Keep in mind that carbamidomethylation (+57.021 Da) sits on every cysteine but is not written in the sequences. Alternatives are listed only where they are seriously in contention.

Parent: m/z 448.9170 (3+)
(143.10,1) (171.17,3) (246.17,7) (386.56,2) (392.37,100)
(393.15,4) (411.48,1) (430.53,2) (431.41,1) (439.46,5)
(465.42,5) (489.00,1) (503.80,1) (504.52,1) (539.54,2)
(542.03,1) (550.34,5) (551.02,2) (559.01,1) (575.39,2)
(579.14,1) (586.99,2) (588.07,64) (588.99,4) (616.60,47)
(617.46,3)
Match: LGPASSEKTVEVK [high, 99%]
Elemental formula: C58H101N15O21; Monoisotopic mass: 1343.7296 Da; Precursor error: -0.4 ppm; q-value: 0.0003; Organism: Bacillus subtilis; Observed mass: 1343.729 Da
Labelled peaks:
(143.10,1)[unassigned] (171.17,3)[b2+] (246.17,7)[y2+] (386.56,2)[unassigned] (392.37,100)[y11+++]
(393.15,4)[unassigned] (411.48,1)[unassigned] (430.53,2)[unassigned] (431.41,1)[unassigned] (439.46,5)[unassigned]
(465.42,5)[unassigned] (489.00,1)[unassigned] (503.80,1)[unassigned] (504.52,1)[unassigned] (539.54,2)[y10++]
(542.03,1)[unassigned] (550.34,5)[b11++] (551.02,2)[unassigned] (559.01,1)[unassigned] (575.39,2)[unassigned]
(579.14,1)[unassigned] (586.99,2)[unassigned] (588.07,64)[y11++] (588.99,4)[unassigned] (616.60,47)[y12++]
(617.46,3)[unassigned]

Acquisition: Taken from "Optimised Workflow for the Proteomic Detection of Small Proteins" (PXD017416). Material from Bacillus subtilis subsp. subtilis str. 168 was analysed. Sample details: strain: 168 trp+; material: cells (intracellular proteins); extract: Arg-C digest; method: LTQ Orbitrap Elite, CID. The method of fragmentation was CID. The fragment scans are low resolution (about ±0.5 m/z).